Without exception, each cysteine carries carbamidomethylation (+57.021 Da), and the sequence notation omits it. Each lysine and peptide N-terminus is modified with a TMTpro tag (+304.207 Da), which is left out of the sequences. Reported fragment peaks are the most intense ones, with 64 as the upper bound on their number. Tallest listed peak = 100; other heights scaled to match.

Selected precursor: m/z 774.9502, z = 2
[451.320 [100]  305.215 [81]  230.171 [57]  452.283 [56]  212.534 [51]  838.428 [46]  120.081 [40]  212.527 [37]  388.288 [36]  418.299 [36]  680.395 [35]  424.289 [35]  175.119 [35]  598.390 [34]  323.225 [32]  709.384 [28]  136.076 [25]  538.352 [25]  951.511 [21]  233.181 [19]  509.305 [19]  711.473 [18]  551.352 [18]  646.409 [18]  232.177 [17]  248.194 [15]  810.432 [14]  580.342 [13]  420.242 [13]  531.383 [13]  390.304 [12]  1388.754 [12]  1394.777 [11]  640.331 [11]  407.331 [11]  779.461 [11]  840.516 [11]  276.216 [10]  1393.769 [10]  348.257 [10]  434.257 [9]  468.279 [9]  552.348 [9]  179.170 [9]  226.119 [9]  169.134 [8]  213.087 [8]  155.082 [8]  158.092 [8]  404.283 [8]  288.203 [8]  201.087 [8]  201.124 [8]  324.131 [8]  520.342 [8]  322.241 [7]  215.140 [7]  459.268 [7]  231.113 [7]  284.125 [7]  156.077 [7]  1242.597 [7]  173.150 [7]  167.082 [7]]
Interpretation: FGAEELFK
Confidence: high
PTMs: only the fixed ones; Calculated mass: 1547.8845 Da; Error: +0.9 ppm; Bonds covered: 7 of 7; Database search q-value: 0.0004; Protein: Chromodomain helicase DNA binding protein 1 (Predicted) (Chd1, A6KB55); Neutral mass: 1547.886 Da; Stretches of unproven order: none
Explained peaks:
| m/z | ion |
|---|---|
| 451.320 | y_1 |
| 305.215 | cleaved tag |
| 452.283 | b_1 |
| 838.428 | b_5 |
| 120.081 | imm F |
| 424.289 | a_1 |
| 598.390 | y_2 |
| 709.384 | b_4 |
| 951.511 | b_6 |
| 509.305 | b_2 |
| 711.473 | y_3 |
| 810.432 | a_5 |
| 580.342 | b_3 |
| 840.516 | y_4 |
| 552.348 | a_3 |

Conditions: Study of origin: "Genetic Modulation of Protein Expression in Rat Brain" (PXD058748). Species: Rattus norvegicus. The sample: material: whole brain. Enzymatic digestion was performed using trypsin. The mass spectrometer used was Orbitrap Fusion, with HCD as the fragmentation method.